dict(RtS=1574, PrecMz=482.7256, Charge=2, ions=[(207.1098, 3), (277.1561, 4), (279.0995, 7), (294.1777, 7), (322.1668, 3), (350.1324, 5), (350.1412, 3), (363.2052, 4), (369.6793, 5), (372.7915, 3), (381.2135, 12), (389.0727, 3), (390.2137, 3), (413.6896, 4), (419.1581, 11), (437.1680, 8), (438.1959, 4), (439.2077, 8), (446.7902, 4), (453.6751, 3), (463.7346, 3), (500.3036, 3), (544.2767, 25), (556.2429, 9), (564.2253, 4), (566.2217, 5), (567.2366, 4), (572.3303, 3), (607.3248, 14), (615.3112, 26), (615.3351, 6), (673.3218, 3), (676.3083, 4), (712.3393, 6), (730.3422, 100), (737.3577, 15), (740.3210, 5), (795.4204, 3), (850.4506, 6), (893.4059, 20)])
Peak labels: 294.1777 y(2), 381.2135 y(3), 544.2767 y(4), 615.3112 y(5), 730.3422 y(6), 893.4059 y(7), 350.1324 b(3), 277.1561 y(2)-NH3, 363.2052 y(3)-H2O, 712.3393 y(6)-H2O, 438.1959 y(7)-H2O++, 566.2217 b(5)-H2O, 207.1098 a(2), 279.0995 YD internal, 437.1680 DAYS internal
Candidate: AYDAYSFK
Probability: 99%
Modifications: none | Chemical formula: C46H61N9O14 | Theoretical neutral mass: 963.4338 Da | Precursor mass error: +3.0 ppm

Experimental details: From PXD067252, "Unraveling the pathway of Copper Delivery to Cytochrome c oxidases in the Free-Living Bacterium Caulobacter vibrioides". Organism(s): Caulobacter vibrioides NA1000. Sample conditions: strain: NA1000; material: whole cells. The peptides come from proteins digested with trypsin. Instrument for these spectra: timsTOF Pro.